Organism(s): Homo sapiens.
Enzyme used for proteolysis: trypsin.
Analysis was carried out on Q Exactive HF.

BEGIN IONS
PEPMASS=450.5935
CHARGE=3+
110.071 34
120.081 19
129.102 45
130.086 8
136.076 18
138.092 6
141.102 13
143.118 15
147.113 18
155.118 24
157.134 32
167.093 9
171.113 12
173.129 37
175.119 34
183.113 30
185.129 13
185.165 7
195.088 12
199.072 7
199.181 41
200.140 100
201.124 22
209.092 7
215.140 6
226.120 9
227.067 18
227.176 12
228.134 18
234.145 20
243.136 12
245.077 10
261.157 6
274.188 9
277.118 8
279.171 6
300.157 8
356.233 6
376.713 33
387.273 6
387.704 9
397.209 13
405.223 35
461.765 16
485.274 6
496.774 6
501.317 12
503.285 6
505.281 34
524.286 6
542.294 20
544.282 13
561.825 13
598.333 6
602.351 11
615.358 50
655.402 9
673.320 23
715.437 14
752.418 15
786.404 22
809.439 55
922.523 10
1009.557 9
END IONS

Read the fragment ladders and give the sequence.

The precursor sits at m/z 450.5935 with charge 3+, so the neutral mass is 1348.759 Da.

y ladder as read from the C-terminus, with water plus a proton (19.018) as the base:
y1 175.119: +156.101 = R
y2 274.188: +99.069 = V
y3 387.273: +113.085 = L/I
y4 501.317: +114.044 = N
y5 615.358: +114.041 = N
y6 752.418: +137.060 = H
y7 809.439: +57.021 = G
y8 922.523: +113.084 = L/I
y9 1009.557: +87.034 = S
From the final y ion to the whole peptide (MH+): 340.21 = an unread stretch

Result: <340.21>SLGHNNLVR, incomplete where a mass is shown. I and L are not distinguished.

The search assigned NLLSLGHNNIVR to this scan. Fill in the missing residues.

- NLL: calculated 340.211, observed 340.21
The peptide's calculated mass is 1348.758 Da.

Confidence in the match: near certain, 99%
Interpreted peaks: imm. H = 110.071, int LG-CO = 143.118, int GH-CO = 167.093, int LG = 171.113, int LS-CO = 173.129, y_1 = 175.119, int LS-H2O = 183.113, int GH = 195.088, int LL-CO = 199.181, a_2 = 200.140, int LS = 201.124, int LL = 227.176, b_2 = 228.134, y_2 = 274.188, y_6++ = 376.713, y_3 = 387.273, y_7++ = 405.223, y_8++ = 461.765, y_4 = 501.317, y_9++ = 505.281, y_10++ = 561.825, y_5-NH3 = 598.333, y_5 = 615.358, y_6 = 752.418, y_7 = 809.439, y_8 = 922.523, y_9 = 1009.557